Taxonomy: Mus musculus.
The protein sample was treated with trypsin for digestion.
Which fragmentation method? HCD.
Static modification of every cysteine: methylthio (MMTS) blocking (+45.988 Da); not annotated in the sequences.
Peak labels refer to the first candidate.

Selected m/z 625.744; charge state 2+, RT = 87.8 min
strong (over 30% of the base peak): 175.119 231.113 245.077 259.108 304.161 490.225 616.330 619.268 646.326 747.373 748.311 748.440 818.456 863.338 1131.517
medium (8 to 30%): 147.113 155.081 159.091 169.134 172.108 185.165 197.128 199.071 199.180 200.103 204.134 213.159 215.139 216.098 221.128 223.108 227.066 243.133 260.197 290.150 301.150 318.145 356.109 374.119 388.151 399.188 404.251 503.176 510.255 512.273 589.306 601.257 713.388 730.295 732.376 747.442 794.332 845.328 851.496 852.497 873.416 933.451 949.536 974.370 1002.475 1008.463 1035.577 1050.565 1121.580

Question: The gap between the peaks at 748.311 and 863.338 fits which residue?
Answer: Gap: 115.027 | Match: aspartate (D) | Residue mass: 115.027

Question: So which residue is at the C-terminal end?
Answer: Arginine, i.e. R.

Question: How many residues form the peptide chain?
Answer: 10 residues long.

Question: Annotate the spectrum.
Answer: 175.119: y1+, 231.113: a2+, 259.108: b2+, 304.161: y2+, 356.109: internal-EDE-H2O, 374.119: internal-EDE, 388.151: b3+, 490.225: y4+, 503.176: b4+, 601.257: y5-H2O+, 619.268: y5+, 730.295: y6-H2O+, 748.311: y6+, 845.328: y7-H2O+, 863.338: y7+, 974.370: y8-H2O+

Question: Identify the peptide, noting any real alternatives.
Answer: [Gln->pyro-Glu]-QFEDEEGEER
Est. probability: 0.99

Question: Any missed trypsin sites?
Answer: Missed cleavages: none.

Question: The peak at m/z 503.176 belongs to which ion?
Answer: The signal at m/z 503.176 is annotated b4+: the first 4 residues (QFED), charge 1+.

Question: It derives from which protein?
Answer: Apoptotic chromatin condensation inducer in the nucleus (Acin1, Q9JIX8), residues 305 to 314.